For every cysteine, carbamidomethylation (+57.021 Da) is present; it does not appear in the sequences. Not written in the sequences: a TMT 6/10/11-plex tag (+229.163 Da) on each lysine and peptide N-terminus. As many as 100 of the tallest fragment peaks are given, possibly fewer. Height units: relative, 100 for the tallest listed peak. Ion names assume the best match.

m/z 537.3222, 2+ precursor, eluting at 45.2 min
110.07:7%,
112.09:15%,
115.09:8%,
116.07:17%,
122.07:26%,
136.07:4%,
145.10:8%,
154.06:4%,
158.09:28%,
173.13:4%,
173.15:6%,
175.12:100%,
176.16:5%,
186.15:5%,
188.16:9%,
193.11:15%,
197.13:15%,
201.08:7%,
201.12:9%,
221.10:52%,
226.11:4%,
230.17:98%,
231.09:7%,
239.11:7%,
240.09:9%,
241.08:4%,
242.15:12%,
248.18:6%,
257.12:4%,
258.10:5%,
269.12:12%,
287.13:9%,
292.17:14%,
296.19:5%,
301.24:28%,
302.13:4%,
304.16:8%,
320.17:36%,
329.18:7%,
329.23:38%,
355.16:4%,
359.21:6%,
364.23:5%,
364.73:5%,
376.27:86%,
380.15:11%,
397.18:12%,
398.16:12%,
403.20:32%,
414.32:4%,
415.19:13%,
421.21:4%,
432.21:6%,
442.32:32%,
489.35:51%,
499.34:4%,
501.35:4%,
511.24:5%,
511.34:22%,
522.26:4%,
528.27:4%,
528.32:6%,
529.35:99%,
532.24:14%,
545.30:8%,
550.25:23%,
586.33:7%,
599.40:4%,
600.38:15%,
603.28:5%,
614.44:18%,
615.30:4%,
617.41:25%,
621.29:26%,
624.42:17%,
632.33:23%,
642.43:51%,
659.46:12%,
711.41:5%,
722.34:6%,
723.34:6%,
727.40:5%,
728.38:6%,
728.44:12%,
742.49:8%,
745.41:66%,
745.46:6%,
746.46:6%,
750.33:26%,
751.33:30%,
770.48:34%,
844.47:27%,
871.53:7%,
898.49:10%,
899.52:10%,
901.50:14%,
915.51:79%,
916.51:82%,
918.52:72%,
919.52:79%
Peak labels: y1+ = 175.12, y2+ = 304.16, y3+ = 432.21, y4+ = 545.30, y5+ = 632.33, y6+ = 745.41, b1+ = 329.23, b2+ = 442.32, b3+ = 529.35, b4+ = 642.43, b5+ = 770.48, b6+ = 899.52, y1-NH3+ = 158.09, y2-NH3+ = 287.13, y3-NH3+ = 415.19, y4-NH3+ = 528.27, y5-NH3+ = 615.30, y6-H2O+ = 727.40, y6-NH3+ = 728.38, b3-H2O+ = 511.34, b4-H2O+ = 624.42, a1+ = 301.24, a2+ = 414.32, a3+ = 501.35, a4+ = 614.44, a5+ = 742.49, a6+ = 871.53, p-H2O++ = 528.32, int. SLQ = 329.18, imm. R-NH3 = 112.09, whole tag = 230.17
Proposed sequence: VLSLQER
Confidence in the match: 99%
Modified residues: only the fixed ones
Formula: C44[13C]4H85N12[15N]O14
Calculated mass: 1072.6443 Da
Mass error: -13.5 ppm
Backbone bonds with an ion: 6 of 6
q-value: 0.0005
Protein: Thyroid hormone receptor interactor 11 (Trip11, B2RY51)
Protein positions: 1713-1719
Species: Mus musculus
Residues the ladder does not order: none

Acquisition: The sample comes from Mus musculus. Conditions of this sample: run type: fraction series; material: striatum; mixed conditions: vehicle + L-dopa and sitagliptin + L-dopa; fraction: fraction 01. The peptides come from proteins digested with trypsin. Acquired on Orbitrap Exploris 240 with HCD.